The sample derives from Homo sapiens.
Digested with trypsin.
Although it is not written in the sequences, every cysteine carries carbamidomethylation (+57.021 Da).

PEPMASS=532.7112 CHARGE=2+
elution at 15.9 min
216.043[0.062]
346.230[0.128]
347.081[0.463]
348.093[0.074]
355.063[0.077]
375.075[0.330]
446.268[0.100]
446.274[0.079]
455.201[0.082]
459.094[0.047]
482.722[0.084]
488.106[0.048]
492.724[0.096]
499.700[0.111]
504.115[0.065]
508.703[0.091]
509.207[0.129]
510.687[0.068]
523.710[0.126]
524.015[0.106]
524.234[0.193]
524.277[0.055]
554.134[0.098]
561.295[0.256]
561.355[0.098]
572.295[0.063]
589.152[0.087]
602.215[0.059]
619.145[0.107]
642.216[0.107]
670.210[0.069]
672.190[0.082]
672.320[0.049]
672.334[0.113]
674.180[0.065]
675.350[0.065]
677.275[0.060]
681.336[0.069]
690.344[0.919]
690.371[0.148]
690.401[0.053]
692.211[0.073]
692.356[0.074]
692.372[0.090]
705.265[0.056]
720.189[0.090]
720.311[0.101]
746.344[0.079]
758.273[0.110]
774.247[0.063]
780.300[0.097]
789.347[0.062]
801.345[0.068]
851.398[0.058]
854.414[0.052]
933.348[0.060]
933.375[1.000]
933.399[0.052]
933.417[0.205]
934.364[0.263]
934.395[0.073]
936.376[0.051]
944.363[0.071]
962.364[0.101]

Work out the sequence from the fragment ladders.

Precursor: m/z 532.7112; charge: 2+; neutral mass: 1063.408 Da.

The y ions, taken from the C-terminus, build up from water plus a proton (19.018):
y? 446.274: +427.256 = an open gap
y? 561.295: +115.021 = D
y? 690.344: +129.049 = E
y? 933.375: +243.031 = Y(+79.97)
What remains between the final y ion and the whole peptide (MH+)? 131.04 = M

b ions in order from the N-terminus, measured from a proton (1.007):
b? 375.075: +374.068 = an open gap
b? 504.115: +129.040 = E
b? 619.145: +115.030 = D
b? 720.189: +101.044 = T
Subtract the last b ion from the whole peptide (MH+, less water): 326.22 = an open gap

What the steps support is MY[+79.9663]EDT<gap 326.22>; they leave the rest open.

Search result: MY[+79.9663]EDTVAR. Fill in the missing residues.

326.22 Da is VAR, whose residues add up to 326.207.
The peptide's calculated mass is 1063.405 Da.

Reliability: very strong
Identified fragments: [(446.274, "y4"), (561.295, "y5"), (690.344, "y6"), (933.375, "y7"), (375.075, "b2"), (504.115, "b3"), (619.145, "b4"), (720.189, "b5"), (672.334, "y6-H2O"), (347.081, "a2"), (523.710, "precursor-H2O²⁺"), (488.106, "int Y[+79.9663]ED"), (589.152, "int Y[+79.9663]EDT"), (216.043, "immonium Y(ph)")]